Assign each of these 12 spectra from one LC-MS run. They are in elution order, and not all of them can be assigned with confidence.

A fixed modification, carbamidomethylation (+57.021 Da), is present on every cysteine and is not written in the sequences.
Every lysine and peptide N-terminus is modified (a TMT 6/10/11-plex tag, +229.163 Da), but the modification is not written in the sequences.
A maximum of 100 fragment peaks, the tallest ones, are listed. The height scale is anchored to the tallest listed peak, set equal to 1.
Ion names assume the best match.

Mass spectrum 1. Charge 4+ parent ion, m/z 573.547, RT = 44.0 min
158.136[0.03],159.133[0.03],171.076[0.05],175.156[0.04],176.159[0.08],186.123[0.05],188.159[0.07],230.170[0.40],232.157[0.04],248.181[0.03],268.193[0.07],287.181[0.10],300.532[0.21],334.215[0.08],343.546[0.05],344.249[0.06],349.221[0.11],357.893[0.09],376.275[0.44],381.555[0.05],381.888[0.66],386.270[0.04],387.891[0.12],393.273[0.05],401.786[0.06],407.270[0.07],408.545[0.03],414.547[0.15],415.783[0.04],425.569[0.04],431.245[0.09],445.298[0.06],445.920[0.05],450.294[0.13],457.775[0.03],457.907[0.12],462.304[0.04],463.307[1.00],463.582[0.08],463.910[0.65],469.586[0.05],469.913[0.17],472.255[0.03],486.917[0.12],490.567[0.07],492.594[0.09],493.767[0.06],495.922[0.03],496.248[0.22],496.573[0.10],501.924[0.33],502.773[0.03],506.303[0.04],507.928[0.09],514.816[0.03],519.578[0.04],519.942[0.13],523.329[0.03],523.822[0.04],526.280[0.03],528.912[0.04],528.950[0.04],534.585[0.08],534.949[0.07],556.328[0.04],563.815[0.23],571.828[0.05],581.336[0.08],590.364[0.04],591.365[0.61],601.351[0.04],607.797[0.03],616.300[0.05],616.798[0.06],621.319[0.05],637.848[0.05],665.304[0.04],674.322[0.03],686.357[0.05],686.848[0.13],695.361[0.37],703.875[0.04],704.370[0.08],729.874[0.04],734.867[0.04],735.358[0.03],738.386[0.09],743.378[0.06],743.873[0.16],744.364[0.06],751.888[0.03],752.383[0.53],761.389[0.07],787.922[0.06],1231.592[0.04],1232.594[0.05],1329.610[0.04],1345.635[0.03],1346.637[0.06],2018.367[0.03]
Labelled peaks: {"y(1)": 376.275, "y(2)": 463.307, "y(2)++": 232.157, "y(3)": 591.365, "b(1)": 386.270, "b(3)++": 415.783, "b(6)++": 621.319, "b(6)+++": 414.547, "b(8)+++": 496.573, "b(9)+++": 534.585, "y(2)-H2O": 445.298, "y(3)-H2O++": 287.181, "b(3)-NH3++": 407.270, "b(4)-H3PO4++": 450.294, "b(5)-H3PO4++": 514.816, "b(7)-H3PO4++": 637.848, "b(8)-H3PO4++": 695.361, "b(9)-H3PO4++": 752.383, "intact tag": 230.170}
Proposed peptide: RSKS[Phospho]EDMDNVQSK
Estimated probability: 90%
Other candidates: RS[Phospho]KSEDMDNVQSK, probability 5%
PTMs: phosphorylation on S4
Calculated mass: 2290.1597 Da
Species: Homo sapiens

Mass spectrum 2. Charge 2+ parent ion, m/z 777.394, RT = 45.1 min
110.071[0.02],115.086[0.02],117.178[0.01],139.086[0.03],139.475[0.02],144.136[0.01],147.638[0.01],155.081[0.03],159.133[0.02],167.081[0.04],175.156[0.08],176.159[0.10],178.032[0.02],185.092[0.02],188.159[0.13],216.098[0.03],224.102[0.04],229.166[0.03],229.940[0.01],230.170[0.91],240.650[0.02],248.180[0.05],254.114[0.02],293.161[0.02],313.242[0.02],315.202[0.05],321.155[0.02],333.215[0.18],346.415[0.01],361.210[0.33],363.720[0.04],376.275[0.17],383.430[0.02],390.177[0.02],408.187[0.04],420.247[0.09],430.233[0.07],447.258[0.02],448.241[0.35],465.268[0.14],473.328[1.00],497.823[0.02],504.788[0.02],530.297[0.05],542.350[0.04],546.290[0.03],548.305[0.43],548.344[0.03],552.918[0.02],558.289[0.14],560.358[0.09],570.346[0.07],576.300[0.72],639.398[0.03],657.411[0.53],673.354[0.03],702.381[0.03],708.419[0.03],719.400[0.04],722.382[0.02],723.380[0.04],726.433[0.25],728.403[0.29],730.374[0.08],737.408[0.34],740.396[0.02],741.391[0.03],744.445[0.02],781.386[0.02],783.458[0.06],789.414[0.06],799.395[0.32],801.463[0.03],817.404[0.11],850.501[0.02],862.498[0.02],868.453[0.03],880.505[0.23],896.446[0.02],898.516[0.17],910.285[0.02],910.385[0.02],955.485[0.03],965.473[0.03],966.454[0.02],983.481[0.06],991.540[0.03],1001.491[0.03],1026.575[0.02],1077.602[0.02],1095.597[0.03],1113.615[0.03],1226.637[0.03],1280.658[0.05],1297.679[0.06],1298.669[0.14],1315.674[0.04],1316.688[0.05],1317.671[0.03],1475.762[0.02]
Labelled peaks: {"y(1)": 376.275, "y(2)": 473.328, "y(3)": 560.358, "y(4)": 657.411, "b(1)": 361.210, "b(2)": 448.241, "b(3)": 576.300, "b(4)": 673.354, "b(5)": 730.374, "y(3)-H2O": 542.350, "y(4)-H2O": 639.398, "y(5)-H3PO4": 726.433, "y(5)-H3PO4++": 363.720, "y(6)-H3PO4": 783.458, "y(7)-H3PO4": 880.505, "y(8)-H3PO4++": 504.788, "y(9)-H3PO4": 1095.597, "b(2)-H2O": 430.233, "b(3)-H2O": 558.289, "b(6)-H3PO4": 799.395, "b(7)-H3PO4": 896.446, "b(8)-H3PO4": 983.481, "a(1)": 333.215, "a(2)": 420.247, "a(3)": 548.305, "a(5)": 702.381, "precursor-H3PO4++": 728.403, "PG internal": 155.081, "PS-H2O internal": 167.081, "PS internal": 185.092, "SQ internal": 216.098, "intact tag": 230.170}
Proposed peptide: MSQPGS[Phospho]PSPK
Estimated probability: 99%
PTMs: phosphorylation on S6
Calculated mass: 1552.7726 Da
Species: Homo sapiens

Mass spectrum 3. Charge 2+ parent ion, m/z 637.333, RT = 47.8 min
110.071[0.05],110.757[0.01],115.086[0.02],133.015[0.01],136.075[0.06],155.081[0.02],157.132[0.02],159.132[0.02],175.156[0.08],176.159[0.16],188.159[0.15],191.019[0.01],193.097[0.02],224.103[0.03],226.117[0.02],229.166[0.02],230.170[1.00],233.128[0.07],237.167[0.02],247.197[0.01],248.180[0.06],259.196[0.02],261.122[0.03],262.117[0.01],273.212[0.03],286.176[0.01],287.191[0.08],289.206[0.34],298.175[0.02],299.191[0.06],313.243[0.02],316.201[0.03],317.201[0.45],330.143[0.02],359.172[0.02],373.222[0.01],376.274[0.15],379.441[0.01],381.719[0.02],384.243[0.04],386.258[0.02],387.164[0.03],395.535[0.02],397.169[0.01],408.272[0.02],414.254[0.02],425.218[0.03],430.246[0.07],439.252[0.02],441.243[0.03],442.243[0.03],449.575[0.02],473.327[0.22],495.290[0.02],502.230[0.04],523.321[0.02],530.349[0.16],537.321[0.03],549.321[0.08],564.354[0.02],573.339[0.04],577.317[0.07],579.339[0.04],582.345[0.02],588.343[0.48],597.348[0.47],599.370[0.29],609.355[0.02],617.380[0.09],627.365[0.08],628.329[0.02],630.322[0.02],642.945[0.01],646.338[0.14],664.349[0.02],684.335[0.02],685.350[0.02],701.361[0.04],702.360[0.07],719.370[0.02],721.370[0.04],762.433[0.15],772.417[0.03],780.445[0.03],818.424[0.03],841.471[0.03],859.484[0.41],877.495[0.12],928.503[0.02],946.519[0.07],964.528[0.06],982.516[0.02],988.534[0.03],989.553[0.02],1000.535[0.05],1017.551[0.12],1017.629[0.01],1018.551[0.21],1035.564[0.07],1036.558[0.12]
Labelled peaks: {"y(1)": 376.274, "y(2)": 473.327, "y(3)": 530.349, "b(1)": 317.201, "b(2)": 414.254, "b(3)": 577.317, "y(4)-H3PO4": 599.370, "y(5)-H3PO4": 762.433, "y(5)-H3PO4++": 381.719, "y(6)-H3PO4": 859.484, "y(6)-H3PO4++": 430.246, "b(4)-H3PO4": 646.338, "a(1)": 289.206, "a(2)": 386.258, "a(3)": 549.321, "precursor-H3PO4++": 588.343, "precursor-H2O++": 628.329, "GP internal": 155.081, "PY-CO internal": 233.128, "PY internal": 261.122, "imm. Y": 136.075, "intact tag": 230.170}
Proposed peptide: SPYS[Phospho]GPK
Estimated probability: 99%
PTMs: phosphorylation on S4
Calculated mass: 1272.6521 Da
Species: Homo sapiens

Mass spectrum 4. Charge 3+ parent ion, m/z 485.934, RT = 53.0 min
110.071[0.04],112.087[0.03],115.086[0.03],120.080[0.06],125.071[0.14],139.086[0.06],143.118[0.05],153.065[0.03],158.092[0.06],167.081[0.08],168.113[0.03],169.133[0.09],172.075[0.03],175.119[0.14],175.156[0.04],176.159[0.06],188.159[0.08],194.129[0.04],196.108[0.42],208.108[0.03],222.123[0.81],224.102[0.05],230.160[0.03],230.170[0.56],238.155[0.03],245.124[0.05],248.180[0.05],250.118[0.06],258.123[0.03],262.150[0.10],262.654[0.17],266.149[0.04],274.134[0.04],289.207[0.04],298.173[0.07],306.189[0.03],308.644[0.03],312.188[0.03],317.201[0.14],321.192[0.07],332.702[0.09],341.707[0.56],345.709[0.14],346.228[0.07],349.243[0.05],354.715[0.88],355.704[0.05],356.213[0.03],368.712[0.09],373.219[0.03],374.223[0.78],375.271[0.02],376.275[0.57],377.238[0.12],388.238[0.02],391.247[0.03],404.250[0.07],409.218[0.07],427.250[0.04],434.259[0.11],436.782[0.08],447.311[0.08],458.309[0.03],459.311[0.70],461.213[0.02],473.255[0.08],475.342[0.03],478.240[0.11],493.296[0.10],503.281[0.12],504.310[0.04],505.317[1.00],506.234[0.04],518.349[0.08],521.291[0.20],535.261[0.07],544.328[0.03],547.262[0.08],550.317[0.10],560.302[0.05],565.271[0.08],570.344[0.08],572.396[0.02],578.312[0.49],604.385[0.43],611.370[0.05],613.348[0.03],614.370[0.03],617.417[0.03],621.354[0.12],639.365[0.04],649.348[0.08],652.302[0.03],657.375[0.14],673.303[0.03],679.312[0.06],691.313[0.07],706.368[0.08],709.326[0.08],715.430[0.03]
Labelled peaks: {"y(1)": 376.275, "y(2)": 505.317, "y(3)": 604.385, "b(1)": 317.201, "b(2)": 374.223, "b(2)-H2O": 356.213, "b(4)-H2O": 570.344, "b(5)-H3PO4": 657.375, "a(1)": 289.207, "a(2)": 346.228, "a(3)": 459.311, "intact tag": 230.170}
Proposed peptide: SGITS[Phospho]PVEK
Estimated probability: 55%
Other candidates: SGIT[Phospho]SPVEK, probability 45%
Species: Homo sapiens

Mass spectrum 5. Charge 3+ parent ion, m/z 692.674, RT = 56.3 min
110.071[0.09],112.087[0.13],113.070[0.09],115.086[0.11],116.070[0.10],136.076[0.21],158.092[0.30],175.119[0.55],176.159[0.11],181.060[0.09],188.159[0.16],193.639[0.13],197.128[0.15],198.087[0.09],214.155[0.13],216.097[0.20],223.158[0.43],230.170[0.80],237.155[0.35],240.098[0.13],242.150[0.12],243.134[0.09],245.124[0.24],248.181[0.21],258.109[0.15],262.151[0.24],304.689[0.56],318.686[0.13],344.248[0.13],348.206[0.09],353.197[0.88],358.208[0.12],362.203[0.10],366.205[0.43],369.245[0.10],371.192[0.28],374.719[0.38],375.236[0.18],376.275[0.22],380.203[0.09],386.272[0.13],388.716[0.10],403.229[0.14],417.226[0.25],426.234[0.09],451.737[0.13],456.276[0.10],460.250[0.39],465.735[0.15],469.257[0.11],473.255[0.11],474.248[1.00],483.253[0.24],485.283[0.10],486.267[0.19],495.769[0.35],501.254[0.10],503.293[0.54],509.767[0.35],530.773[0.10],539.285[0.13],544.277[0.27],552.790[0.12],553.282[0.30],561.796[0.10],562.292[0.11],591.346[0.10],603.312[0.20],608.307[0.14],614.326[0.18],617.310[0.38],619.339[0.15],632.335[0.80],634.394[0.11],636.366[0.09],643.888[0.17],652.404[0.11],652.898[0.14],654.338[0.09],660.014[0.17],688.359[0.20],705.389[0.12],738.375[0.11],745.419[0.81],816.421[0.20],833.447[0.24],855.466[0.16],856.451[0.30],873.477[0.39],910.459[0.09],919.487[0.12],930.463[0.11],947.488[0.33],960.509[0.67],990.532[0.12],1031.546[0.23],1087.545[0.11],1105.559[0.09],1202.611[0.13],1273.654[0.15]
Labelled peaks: {"y(1)": 175.119, "y(2)": 262.151, "y(3)": 375.236, "y(4)": 503.293, "y(5)": 632.335, "y(6)": 745.419, "y(7)": 873.477, "y(8)": 960.509, "y(9)": 1031.546, "y(11)": 1202.611, "y(12)": 1273.654, "b(1)": 386.272, "b(1)++": 193.639, "b(2)++": 237.155, "b(3)": 636.366, "b(3)++": 318.686, "y(1)-NH3": 158.092, "y(2)-NH3": 245.124, "y(3)-NH3": 358.208, "y(4)-H2O": 485.283, "y(4)-NH3": 486.267, "y(5)-H2O": 614.326, "y(7)-H2O": 855.466, "y(7)-NH3": 856.451, "b(2)-NH3": 456.276, "b(3)-NH3": 619.339, "b(4)-H3PO4": 705.389, "b(4)-H3PO4++": 353.197, "b(5)-H3PO4++": 388.716, "b(6)-H3PO4": 833.447, "b(6)-H3PO4++": 417.226, "b(7)-H3PO4": 947.488, "b(7)-H3PO4++": 474.248, "b(8)-H3PO4++": 509.767, "b(9)-H3PO4": 1105.559, "b(9)-H3PO4++": 553.282, "b(10)-H3PO4++": 617.310, "b(12)-H3PO4++": 738.375, "precursor-H3PO4+++": 660.014, "SQ-H2O internal": 198.087, "QL-CO internal": 214.155, "SQ internal": 216.097, "EQ-H2O internal": 240.098, "QL internal": 242.150, "LE internal": 243.134, "EQ internal": 258.109, "QLE internal": 371.192, "imm. R-NH3": 112.087, "imm. Y": 136.076, "intact tag": 230.170}
Proposed peptide: RSYS[Phospho]AGNASQLEQLSR
Estimated probability: 99%
PTMs: phosphorylation on S4
Calculated mass: 2075.0000 Da
Species: Homo sapiens

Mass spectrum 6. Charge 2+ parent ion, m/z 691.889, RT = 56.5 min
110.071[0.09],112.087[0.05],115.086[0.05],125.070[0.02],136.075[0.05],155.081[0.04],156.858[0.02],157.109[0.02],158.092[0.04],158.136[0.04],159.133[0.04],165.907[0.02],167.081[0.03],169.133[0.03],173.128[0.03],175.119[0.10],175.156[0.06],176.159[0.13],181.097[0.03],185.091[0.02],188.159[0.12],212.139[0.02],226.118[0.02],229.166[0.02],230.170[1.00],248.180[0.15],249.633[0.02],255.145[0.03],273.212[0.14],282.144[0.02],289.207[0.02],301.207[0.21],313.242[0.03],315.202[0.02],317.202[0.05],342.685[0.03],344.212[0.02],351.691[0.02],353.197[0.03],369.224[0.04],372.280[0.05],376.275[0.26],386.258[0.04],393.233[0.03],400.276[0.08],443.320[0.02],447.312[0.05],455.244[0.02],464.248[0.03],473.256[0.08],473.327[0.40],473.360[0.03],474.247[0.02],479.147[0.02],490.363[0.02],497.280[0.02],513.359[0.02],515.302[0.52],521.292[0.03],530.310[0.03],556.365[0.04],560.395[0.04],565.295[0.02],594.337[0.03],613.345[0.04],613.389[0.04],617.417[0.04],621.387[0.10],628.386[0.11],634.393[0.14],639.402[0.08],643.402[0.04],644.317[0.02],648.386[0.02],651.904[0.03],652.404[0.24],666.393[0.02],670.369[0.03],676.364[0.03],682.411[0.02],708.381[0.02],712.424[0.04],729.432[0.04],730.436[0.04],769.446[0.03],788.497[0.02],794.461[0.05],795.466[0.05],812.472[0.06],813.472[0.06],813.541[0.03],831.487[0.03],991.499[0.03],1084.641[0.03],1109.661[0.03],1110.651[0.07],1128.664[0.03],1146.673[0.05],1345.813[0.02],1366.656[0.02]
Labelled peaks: {"y(1)": 376.275, "y(2)": 473.327, "b(1)": 301.207, "b(2)": 400.276, "b(3)": 515.302, "b(4)": 628.386, "b(5)": 729.432, "y(3)-H3PO4": 556.365, "b(6)-H3PO4": 812.472, "a(1)": 273.212, "a(2)": 372.280, "intact tag": 230.170, "b(6)-H3PO4 M+1": 813.472}
Proposed peptide: AVDITT[Phospho]PK
Estimated probability: 99%
PTMs: phosphorylation on T6
Calculated mass: 1381.7624 Da
Species: Homo sapiens

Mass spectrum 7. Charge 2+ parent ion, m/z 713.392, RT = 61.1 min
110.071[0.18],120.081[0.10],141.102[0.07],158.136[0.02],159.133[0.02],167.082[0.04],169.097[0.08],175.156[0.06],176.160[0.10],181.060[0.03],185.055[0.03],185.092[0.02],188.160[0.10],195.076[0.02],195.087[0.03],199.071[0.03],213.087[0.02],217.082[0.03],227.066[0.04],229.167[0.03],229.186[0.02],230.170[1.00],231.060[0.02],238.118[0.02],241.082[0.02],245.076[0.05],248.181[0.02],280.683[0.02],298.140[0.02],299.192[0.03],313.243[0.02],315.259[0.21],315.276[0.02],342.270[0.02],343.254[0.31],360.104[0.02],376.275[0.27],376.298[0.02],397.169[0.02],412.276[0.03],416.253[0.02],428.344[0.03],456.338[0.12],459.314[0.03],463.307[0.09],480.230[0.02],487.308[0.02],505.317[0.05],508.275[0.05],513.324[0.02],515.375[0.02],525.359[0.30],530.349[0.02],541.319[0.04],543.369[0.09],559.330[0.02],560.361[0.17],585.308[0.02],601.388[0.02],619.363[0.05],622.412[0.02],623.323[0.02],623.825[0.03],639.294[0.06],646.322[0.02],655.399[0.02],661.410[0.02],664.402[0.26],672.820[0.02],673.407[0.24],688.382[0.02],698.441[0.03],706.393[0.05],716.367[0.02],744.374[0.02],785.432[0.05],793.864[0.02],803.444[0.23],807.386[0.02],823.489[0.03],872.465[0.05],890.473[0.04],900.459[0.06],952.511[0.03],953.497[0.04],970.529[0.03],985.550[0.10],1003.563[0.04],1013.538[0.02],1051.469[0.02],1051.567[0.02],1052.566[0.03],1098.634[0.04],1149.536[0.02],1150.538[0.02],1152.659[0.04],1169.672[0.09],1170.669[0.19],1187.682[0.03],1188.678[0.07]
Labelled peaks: {"y(1)": 376.275, "y(2)": 505.317, "y(3)": 619.363, "y(4)": 706.393, "y(5)": 803.444, "b(1)": 343.254, "b(2)": 456.338, "y(2)-H2O": 487.308, "y(4)-H2O": 688.382, "y(5)-H2O": 785.432, "y(6)-H3PO4": 872.465, "y(7)-H3PO4": 985.550, "b(3)-H3PO4": 525.359, "b(4)-H3PO4": 622.412, "b(6)-H3PO4": 823.489, "a(1)": 315.259, "a(2)": 428.344, "precursor-H3PO4++": 664.402, "intact tag": 230.170}
Proposed peptide: LLS[Phospho]PSNEK
Estimated probability: 98%
PTMs: phosphorylation on S3
Calculated mass: 1424.7682 Da
Species: Homo sapiens

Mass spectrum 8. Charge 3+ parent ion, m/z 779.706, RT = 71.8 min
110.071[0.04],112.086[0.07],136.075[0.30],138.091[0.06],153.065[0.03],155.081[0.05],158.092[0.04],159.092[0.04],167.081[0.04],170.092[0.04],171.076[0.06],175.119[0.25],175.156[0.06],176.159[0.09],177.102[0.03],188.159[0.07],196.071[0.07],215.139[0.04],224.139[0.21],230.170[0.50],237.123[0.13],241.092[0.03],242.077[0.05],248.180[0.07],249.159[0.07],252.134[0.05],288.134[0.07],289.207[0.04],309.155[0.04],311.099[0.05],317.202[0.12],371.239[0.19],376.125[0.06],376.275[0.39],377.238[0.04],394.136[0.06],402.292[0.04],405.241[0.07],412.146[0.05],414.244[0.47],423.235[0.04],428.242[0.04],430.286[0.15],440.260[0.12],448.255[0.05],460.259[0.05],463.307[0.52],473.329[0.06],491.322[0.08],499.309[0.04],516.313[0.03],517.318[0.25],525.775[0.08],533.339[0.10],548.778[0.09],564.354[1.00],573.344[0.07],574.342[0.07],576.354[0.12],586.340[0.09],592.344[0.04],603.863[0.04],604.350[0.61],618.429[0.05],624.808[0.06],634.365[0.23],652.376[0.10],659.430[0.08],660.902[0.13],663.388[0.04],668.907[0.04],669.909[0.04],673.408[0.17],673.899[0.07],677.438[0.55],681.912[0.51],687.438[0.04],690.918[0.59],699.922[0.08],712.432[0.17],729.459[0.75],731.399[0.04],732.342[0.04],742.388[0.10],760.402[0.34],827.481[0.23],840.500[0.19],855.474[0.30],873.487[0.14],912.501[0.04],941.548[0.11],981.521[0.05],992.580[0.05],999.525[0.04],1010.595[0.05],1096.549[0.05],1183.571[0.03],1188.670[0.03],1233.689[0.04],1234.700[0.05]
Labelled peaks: {"y(1)": 376.275, "y(2)": 463.307, "y(3)": 564.354, "y(4)": 677.438, "y(5)": 840.500, "y(6)": 941.548, "b(1)": 317.202, "b(2)": 430.286, "b(3)": 517.318, "b(4)": 604.350, "y(4)-H2O": 659.430, "b(3)-H2O": 499.309, "b(4)-H2O": 586.340, "b(6)-H3PO4": 760.402, "b(7)-H3PO4": 873.487, "a(1)": 289.207, "a(2)": 402.292, "a(4)": 576.354, "imm. Y": 136.075, "intact tag": 230.170}
Proposed peptide: SLSSSS[Phospho]IGS[Phospho]NSTYLTSK
Estimated probability: 35%
Other candidates: SLSSS[Phospho]SIGS[Phospho]NSTYLTSK, probability 20%; SLSSSS[Phospho]IGSNS[Phospho]TYLTSK, probability 20%; SLSSS[Phospho]SIGSNS[Phospho]TYLTSK, probability 10%
Species: Homo sapiens

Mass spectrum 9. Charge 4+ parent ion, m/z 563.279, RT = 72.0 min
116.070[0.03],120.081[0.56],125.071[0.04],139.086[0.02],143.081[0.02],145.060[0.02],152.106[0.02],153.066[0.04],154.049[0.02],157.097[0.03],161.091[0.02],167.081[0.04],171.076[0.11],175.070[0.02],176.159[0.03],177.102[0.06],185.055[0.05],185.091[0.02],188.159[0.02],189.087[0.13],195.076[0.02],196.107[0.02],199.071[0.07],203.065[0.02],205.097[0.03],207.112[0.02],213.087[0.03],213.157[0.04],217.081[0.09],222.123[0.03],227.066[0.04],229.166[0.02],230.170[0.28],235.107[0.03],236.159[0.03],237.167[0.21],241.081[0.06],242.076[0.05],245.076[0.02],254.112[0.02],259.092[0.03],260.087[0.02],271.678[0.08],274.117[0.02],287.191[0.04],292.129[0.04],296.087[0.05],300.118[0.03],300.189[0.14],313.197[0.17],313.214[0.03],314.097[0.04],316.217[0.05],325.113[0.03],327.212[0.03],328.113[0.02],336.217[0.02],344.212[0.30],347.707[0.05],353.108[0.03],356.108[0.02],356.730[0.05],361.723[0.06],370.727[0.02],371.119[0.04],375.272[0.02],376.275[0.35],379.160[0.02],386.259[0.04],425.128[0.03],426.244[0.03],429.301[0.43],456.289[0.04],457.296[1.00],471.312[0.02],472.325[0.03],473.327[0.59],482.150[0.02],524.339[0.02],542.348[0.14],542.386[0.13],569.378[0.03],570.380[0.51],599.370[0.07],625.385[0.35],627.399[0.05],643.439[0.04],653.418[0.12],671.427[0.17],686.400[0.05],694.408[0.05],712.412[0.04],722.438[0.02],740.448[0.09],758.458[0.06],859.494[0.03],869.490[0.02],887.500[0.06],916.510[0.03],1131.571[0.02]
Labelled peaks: {"y(1)": 376.275, "y(2)": 473.327, "y(2)++": 237.167, "b(1)": 287.191, "b(2)": 344.212, "b(3)": 457.296, "b(4)": 570.380, "b(5)": 671.427, "b(6)": 758.458, "b(7)": 887.500, "b(9)": 1131.571, "y(3)-H3PO4": 542.348, "y(3)-H3PO4++": 271.678, "b(5)-H2O": 653.418, "b(6)-H2O": 740.448, "b(7)-H2O": 869.490, "a(2)": 316.217, "a(3)": 429.301, "a(4)": 542.386, "SG internal": 145.060, "TS-CO internal": 161.091, "TS-H2O internal": 171.076, "DS-CO internal": 175.070, "GF-CO internal": 177.102, "DS-H2O internal": 185.055, "TS internal": 189.087, "SE-H2O internal": 199.071, "DS internal": 203.065, "GF internal": 205.097, "FS-CO internal": 207.112, "SE internal": 217.081, "ED-H2O internal": 227.066, "FS internal": 235.107, "EE-H2O internal": 241.081, "DSG-H2O internal": 242.076, "ED internal": 245.076, "EE internal": 259.092, "DSG internal": 260.087, "SGF-H2O internal": 274.117, "SGF internal": 292.129, "SGFS internal": 379.160, "imm. F": 120.081, "intact tag": 230.170}
Proposed peptide: GGLLTSEEDSGFSTS[Phospho]PK
Estimated probability: 98%
PTMs: phosphorylation on S15
Calculated mass: 2249.0870 Da
Species: Homo sapiens

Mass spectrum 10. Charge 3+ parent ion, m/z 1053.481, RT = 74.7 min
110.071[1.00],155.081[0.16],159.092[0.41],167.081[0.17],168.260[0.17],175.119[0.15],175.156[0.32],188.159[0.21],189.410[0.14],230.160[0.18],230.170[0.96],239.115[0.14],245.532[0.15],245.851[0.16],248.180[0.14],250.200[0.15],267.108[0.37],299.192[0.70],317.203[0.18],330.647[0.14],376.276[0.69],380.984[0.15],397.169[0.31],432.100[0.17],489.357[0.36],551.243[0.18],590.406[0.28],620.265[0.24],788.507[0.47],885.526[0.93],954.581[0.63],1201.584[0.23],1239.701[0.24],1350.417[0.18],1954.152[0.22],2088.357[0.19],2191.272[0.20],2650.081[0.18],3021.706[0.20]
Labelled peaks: {"y(1)": 376.276, "y(2)": 489.357, "y(3)": 590.406, "y(5)": 788.507, "b(1)": 397.169, "b(3)": 551.243, "y(7)-H3PO4": 954.581, "y(10)-H3PO4": 1239.701, "b(4)-H2O": 620.265, "imm. H": 110.071, "imm. W": 159.092, "intact tag": 230.170}
Proposed peptide: S[Phospho]PGSGSQSSGWHEVEPGMPS[Phospho]PTTLK
Estimated probability: 90%
PTMs: phosphorylation on S1 and phosphorylation on S20
Calculated mass: 3157.4234 Da
Species: Homo sapiens

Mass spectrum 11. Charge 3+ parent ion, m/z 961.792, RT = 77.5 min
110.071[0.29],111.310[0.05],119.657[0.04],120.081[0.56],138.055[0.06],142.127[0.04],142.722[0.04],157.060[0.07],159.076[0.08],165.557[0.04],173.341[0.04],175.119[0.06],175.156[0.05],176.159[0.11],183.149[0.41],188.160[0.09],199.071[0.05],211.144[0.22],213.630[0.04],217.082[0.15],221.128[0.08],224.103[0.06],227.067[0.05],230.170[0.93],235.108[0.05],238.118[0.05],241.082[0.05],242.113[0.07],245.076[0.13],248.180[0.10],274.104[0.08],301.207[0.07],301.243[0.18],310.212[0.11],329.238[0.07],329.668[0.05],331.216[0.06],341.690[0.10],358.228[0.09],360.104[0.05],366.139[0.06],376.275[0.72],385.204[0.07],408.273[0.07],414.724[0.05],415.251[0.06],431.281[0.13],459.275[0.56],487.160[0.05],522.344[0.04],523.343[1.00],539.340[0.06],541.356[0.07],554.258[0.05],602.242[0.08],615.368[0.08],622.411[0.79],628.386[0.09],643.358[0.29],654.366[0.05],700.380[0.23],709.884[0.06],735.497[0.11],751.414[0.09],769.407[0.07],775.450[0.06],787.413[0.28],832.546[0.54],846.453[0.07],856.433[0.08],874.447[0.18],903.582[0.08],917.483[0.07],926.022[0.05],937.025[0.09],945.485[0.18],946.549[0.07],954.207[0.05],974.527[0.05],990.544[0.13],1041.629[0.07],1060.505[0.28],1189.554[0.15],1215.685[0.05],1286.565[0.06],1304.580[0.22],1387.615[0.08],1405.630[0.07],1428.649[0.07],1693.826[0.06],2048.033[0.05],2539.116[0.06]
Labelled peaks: {"y(1)": 376.275, "y(2)": 523.343, "y(3)": 622.411, "y(4)": 735.497, "y(5)": 832.546, "y(6)": 903.582, "b(1)": 301.207, "b(2)": 358.228, "b(3)": 459.275, "b(5)": 643.358, "b(6)": 700.380, "b(7)": 787.413, "b(8)": 874.447, "b(9)": 945.485, "b(10)": 1060.505, "b(11)": 1189.554, "b(12)": 1304.580, "b(13)": 1405.630, "b(7)-H2O": 769.407, "b(8)-H2O": 856.433, "b(12)-H2O": 1286.565, "b(13)-H2O": 1387.615, "a(3)": 431.281, "a(5)": 615.368, "a(8)": 846.453, "a(9)": 917.483, "GT internal": 159.076, "PI-CO internal": 183.149, "DT-H2O internal": 199.071, "PI internal": 211.144, "DT internal": 217.082, "PSG-H2O internal": 224.103, "DE-H2O internal": 227.067, "FS internal": 235.108, "PSG internal": 242.113, "DE internal": 245.076, "SAD internal": 274.104, "PIV internal": 310.212, "DED internal": 360.104, "imm. F": 120.081, "intact tag": 230.170}
Proposed peptide: AGTPSGSSADEDTFSS[Phospho]SSAPIVFK
Estimated probability: 25%
Other candidates: AGTPSGSSADEDTFS[Phospho]SSSAPIVFK, probability 25%; AGTPSGSSADEDTFSSS[Phospho]SAPIVFK, probability 20%; AGTPSGSSADEDTFSSSS[Phospho]APIVFK, probability 20%
Species: Homo sapiens

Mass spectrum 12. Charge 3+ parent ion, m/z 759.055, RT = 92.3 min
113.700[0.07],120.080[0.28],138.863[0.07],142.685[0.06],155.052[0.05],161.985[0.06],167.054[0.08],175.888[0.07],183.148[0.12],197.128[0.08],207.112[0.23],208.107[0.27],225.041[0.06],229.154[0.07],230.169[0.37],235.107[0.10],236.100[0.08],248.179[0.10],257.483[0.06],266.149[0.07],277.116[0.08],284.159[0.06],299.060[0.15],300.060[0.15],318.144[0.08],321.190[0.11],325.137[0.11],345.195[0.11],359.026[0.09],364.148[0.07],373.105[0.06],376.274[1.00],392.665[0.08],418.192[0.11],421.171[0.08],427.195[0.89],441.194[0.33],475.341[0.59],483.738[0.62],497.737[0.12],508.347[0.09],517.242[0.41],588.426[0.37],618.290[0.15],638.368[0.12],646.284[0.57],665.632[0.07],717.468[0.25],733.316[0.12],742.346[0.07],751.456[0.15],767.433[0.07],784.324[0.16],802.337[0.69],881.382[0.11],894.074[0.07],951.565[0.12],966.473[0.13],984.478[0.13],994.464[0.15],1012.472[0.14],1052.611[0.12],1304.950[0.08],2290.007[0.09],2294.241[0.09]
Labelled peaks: {"y(1)": 376.274, "y(2)": 475.341, "y(3)": 588.426, "y(4)": 717.468, "y(6)": 951.565, "y(7)": 1052.611, "b(1)": 345.195, "b(3)": 517.242, "b(4)": 646.284, "b(5)": 733.316, "b(6)-H3PO4": 802.337, "b(8)-H3PO4": 1012.472, "a(4)": 618.290, "SF-CO internal": 207.112, "SF internal": 235.107, "FE internal": 277.116, "SFE internal": 364.148, "imm. F": 120.080, "intact tag": 230.169}
Proposed peptide: DGDESS[Phospho]PILTSFELVK
Estimated probability: 98%
PTMs: phosphorylation on S6
Calculated mass: 2274.1438 Da
Species: Homo sapiens

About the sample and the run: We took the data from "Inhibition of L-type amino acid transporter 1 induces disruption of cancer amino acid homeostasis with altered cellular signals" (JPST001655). Sample source (organism): Homo sapiens. Conditions of this sample: material: biliary tract cancer cells; strain: KKU-100; time: 30 min; extract: Fe(III)-IMAC phosphopeptide enrichment. The peptides result from digestion with trypsin. The peptides were measured on Q Exactive.